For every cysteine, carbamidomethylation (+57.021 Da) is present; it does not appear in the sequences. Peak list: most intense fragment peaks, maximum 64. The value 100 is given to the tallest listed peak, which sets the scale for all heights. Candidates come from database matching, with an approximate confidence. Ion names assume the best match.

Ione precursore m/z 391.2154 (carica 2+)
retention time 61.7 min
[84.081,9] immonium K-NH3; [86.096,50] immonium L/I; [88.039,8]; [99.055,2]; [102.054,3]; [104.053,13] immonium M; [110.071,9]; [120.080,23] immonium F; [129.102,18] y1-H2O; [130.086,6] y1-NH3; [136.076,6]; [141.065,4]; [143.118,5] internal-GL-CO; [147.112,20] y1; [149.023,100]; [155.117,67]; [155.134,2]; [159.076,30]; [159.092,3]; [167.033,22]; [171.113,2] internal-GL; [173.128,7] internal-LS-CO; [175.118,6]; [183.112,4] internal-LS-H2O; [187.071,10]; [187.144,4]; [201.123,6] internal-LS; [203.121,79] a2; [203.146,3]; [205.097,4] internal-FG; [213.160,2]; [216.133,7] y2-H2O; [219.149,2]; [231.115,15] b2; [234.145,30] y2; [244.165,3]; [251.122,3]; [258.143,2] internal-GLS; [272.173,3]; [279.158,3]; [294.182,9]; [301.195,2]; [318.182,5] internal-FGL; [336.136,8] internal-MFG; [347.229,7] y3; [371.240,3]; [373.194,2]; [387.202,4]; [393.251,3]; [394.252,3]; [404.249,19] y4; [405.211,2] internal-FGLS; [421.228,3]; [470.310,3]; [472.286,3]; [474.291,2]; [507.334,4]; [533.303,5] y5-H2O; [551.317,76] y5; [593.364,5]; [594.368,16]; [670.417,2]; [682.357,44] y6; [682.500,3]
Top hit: VMFGLSK
Reliability: 99%
Mods: none
Chemical formula: C36H60N8O9S
Monoisotopic mass: 780.4204 Da
Error: -5.3 ppm
Share of listed intensity explained: 56%
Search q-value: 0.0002
Residues the ladder does not order: none

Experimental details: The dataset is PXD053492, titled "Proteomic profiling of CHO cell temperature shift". Taxonomy: Cricetulus griseus. Experimental condition: strain: CHO-K1 (monoclonal antibody producing); material: cells; medium: SFM-II; treatment: temperature shift to 31 °C. The proteins had been digested by trypsin. Mass spectrometer: Orbitrap Eclipse. Fragmentation method: HCD.